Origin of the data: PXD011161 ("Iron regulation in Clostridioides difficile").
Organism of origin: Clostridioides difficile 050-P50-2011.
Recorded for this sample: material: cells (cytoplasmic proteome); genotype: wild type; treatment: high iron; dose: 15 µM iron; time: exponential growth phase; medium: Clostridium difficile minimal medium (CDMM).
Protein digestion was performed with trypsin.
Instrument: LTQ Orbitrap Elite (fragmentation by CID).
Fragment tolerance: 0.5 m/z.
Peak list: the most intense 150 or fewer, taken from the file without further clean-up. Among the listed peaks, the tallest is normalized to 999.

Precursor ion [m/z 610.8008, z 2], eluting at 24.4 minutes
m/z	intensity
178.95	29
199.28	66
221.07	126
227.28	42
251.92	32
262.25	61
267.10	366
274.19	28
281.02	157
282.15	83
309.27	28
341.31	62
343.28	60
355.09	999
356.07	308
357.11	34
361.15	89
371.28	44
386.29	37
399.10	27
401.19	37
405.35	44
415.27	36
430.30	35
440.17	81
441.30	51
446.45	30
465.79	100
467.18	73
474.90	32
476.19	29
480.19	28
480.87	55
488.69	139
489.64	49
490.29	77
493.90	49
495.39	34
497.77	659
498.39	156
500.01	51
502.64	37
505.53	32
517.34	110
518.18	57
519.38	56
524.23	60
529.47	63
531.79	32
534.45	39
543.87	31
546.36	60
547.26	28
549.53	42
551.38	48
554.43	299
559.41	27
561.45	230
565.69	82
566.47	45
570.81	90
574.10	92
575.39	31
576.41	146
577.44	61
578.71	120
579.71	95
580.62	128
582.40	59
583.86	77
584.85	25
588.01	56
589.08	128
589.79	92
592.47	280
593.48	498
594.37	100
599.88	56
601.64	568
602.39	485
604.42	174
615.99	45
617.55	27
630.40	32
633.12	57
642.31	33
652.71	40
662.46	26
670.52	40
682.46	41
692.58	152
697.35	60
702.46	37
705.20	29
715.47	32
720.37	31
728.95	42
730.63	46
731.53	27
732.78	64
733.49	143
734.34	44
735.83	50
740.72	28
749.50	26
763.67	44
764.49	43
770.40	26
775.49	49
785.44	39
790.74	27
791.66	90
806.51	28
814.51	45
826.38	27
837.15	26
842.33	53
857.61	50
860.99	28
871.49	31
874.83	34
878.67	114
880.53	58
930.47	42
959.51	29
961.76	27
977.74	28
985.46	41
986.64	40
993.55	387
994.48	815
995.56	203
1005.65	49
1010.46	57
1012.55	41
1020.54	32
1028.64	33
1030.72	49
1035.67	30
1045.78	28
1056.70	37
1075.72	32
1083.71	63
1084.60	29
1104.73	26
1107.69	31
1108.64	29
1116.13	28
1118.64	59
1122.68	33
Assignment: IINM[Oxidation]ENESVR
Estimated confidence: 0.99
Alternatives: none
Chemical formula: C49H85N15O19S
Monoisotopic mass: 1219.5867 Da
Matched intensity: 25%
Bond coverage: 7 of 9
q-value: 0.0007
Measured neutral mass: 1219.587 Da
Order taken from the database: S8-R10
Annotation:
361.15  y3
490.29  y4
604.42  y5
733.49  y6
880.53  y7
994.48  y8
497.77  y8++
1107.69  y9
554.43  y9++
227.28  b2
341.31  b3
715.47  y6-H2O
930.47  b8-NH3
199.28  a2
601.64  prec-H2O++
734.34  y6 isotope
995.56  y8 isotope